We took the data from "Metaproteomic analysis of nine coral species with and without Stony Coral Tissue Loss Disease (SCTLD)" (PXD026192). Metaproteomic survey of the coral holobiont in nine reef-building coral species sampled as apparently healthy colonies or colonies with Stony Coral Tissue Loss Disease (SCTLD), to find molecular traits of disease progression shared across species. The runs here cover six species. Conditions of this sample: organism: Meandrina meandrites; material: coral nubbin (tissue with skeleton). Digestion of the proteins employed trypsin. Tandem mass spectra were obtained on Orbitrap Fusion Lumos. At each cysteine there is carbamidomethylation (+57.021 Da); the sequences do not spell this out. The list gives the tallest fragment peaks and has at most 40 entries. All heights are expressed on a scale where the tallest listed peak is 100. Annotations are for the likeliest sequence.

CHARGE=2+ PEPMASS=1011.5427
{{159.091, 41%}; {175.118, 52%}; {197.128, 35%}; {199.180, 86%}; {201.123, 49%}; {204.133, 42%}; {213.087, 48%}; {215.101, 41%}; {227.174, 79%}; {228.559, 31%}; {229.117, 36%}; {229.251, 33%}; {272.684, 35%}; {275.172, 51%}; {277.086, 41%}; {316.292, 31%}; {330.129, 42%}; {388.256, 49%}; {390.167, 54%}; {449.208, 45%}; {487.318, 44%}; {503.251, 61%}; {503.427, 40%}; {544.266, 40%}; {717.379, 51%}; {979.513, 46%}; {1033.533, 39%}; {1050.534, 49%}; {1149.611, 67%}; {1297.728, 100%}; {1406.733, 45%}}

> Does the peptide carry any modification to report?
Yes, this peptide has oxidation on M4.

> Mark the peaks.
- y2 +GK, 204.133
- y3 +A, 275.172
- y4 +L, 388.256
- y5 +V, 487.318
- y7 +DD, 717.379
- y9 +YV, 979.513
- y10 +A, 1050.534
- y11 +V, 1149.611
- y14 +GTV, 1406.733
- b2 +LL, 227.174
- b4 +EM(+15.99), 503.251
- y10-NH3, 1033.533
- a2, 199.180
- internal TV, 201.123
- internal VD, 215.101
- internal EM(+15.99), 277.086
- internal VDD, 330.129
- internal LEM(+15.99), 390.167

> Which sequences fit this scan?
* LLEM(+15.99)LGTVVAYVDDVLAGK [very strong, 99%]

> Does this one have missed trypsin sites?
Missed cleavages: none.